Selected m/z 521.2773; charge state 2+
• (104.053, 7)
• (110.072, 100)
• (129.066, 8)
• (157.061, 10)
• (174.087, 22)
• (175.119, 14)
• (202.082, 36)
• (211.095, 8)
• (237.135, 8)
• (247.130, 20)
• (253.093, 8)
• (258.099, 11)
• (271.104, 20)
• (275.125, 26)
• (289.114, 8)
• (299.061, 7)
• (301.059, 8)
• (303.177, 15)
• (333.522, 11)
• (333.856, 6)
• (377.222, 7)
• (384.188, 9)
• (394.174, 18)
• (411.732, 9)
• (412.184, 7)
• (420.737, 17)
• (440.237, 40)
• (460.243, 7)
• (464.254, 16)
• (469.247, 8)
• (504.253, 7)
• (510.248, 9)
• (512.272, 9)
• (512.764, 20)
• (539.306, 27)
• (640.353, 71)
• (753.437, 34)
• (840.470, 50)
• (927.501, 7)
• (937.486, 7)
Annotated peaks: 175.12 [y1+ +R]; 303.18 [y2+ +Q]; 440.24 [y3+ +H]; 539.31 [y4+ +V]; 640.35 [y5+ +T]; 753.44 [y6+ +L]; 377.22 [y6++]; 840.47 [y7+ +S]; 420.74 [y7++]; 927.50 [y8+ +S]; 464.25 [y8++]; 202.08 [b2+ +NS]; 289.11 [b3+ +S]; 411.73 [y7-H2O++]; 271.10 [b3-H2O+]; 384.19 [b4-H2O+]; 174.09 [a2+]; 512.27 [precursor-H2O++]; 512.76 [precursor-NH3++]; 237.14 [internal VH]; 110.07 [imm. H]
Best candidate: NSSLTVHQR (0.99)
Precursor mass error: +3.6 ppm; Explained intensity: 74%

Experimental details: This one is from Homo sapiens. Enzymatic digestion was performed using trypsin. Ion dissociation was performed by HCD.